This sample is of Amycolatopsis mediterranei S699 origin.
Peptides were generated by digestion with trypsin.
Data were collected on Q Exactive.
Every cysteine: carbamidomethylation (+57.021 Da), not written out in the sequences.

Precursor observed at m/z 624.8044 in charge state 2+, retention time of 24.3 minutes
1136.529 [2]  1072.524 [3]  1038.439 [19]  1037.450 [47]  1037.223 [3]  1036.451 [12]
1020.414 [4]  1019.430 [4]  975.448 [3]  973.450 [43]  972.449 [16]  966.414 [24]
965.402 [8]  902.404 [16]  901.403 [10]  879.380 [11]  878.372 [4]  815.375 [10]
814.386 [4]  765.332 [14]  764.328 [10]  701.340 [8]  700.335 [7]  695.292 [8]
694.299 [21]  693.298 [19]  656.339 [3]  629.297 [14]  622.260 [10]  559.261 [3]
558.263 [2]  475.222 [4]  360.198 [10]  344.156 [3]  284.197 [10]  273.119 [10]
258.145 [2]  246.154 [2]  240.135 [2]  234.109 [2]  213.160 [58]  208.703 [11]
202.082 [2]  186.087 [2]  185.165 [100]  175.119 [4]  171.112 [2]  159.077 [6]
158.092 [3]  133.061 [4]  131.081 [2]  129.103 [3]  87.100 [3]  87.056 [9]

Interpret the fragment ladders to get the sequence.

Precursor neutral mass is 1247.594 Da (m/z 624.8044, charge state 2+).

Reading the y ions from the C-terminus, with water plus a proton (19.018) as the start:
y1 175.119: +156.101 = R
y2 246.154: +71.035 = A
y3 360.198: +114.044 = N
y4 475.222: +115.024 = D
y5 622.260: +147.038 = M(+15.99)
y6 693.298: +71.038 = A
y7 764.328: +71.030 = A
y8 878.372: +114.044 = N
y9 965.402: +87.030 = S
y10 1036.451: +71.049 = A
From the last y ion to the whole peptide (MH+): 212.15 = a gap that fits L/I + V (order open)

Reading the b ions from the N-terminus, with a proton (1.007) as the start:
b2 213.160: +212.153 = a gap that fits L/I + V (order open)
b3 284.197: +71.037 = A

Putting the steps together: <212.153>ASNAAM(+15.99)DNAR. This is not a full sequence.

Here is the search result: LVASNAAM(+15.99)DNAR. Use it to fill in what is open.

Gap 212.153 -> LV (212.152)
Whole peptide: calculated 1247.593 Da, measured 1247.594.

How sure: 99%
Assigned peaks: 87.06 Imm-N; 131.08 AS-CO internal; 158.09 y1-NH3; 159.08 AS internal; 171.11 VA internal; 175.12 y1; 185.17 a2; 186.09 NA internal; 202.08 SN internal; 213.16 b2; 240.14 VAS-H2O internal; 246.15 y2; 258.15 VAS internal; 273.12 ASN internal; 284.20 b3; 344.16 ASNA internal; 360.20 y3; 475.22 y4; 558.26 y5-CH4SO; 559.26 y11-H2O++; 622.26 y5; 629.30 y6-CH4SO; 693.30 y6; 700.34 y7-CH4SO; 764.33 y7; 878.37 y8; 901.40 y9-CH4SO; 965.40 y9; 972.45 y10-CH4SO; 1019.43 y10-NH3; 1036.45 y10